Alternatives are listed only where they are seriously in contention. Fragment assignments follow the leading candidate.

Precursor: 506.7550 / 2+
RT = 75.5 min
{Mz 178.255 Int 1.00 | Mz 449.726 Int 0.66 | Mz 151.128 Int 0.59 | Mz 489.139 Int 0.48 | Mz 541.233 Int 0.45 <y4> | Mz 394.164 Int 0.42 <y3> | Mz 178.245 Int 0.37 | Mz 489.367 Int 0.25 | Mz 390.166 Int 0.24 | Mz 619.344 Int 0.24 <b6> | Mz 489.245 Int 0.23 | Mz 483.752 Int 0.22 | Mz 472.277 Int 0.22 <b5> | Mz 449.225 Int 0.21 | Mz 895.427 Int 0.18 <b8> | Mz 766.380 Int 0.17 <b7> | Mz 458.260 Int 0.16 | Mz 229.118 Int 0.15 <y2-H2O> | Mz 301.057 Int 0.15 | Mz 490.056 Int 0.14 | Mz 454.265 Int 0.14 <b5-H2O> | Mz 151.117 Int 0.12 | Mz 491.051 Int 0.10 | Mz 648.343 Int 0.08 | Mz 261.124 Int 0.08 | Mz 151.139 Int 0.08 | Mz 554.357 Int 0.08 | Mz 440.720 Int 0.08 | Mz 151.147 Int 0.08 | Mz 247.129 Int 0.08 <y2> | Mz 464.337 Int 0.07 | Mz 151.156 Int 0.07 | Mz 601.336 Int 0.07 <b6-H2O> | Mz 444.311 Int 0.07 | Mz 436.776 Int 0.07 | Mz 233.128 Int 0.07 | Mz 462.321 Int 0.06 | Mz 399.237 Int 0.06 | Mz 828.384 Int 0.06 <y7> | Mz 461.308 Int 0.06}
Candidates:
1) ALSSLFM[Oxidation]EV, probability 99%
Mods: oxidation on M7
Calculated mass: 1011.4947 Da
Bonds covered: 5 of 8
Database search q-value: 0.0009

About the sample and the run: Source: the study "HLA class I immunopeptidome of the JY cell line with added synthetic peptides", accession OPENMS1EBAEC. Species: Homo sapiens. The workflow contained no protease digestion step. Fragment ions were generated by CID.